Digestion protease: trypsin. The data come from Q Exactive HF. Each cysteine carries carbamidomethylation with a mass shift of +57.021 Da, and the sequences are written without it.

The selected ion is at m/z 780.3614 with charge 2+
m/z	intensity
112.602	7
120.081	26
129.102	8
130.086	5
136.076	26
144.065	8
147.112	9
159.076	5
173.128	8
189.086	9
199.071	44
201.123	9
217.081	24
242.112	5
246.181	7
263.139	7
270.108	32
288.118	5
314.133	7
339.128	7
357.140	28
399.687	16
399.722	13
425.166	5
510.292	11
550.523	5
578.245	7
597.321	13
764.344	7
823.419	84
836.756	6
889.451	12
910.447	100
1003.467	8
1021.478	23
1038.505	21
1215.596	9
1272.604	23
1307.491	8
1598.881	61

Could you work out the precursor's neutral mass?
1558.708 Da, i.e. (m/z − 1.00728) × 2.

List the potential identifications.
DTASFQSPESTYVK, very high

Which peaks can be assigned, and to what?
y1 at 147.112, y2 at 246.181, y4 at 510.292, y5 at 597.321, y7 at 823.419, y8 at 910.447, y9 at 1038.505, y11 at 1272.604, b2 at 217.081, b3 at 288.118, y1-H2O at 129.102, y1-NH3 at 130.086, y9-NH3 at 1021.478, b2-H2O at 199.071, b3-H2O at 270.108, b4-H2O at 357.140, a2 at 189.086, AS internal at 159.076, YV internal at 263.139, SPE internal at 314.133, PESTY internal at 578.245, immonium F at 120.081, immonium Y at 136.076

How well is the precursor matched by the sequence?
The calculated value is m/z 780.3648, and the resulting error is -4.4 ppm.

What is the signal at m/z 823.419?
The ion y7 accounts for m/z 823.419: the last 7 residues (PESTYVK), charge 1+.

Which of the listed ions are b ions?
b2 and b3.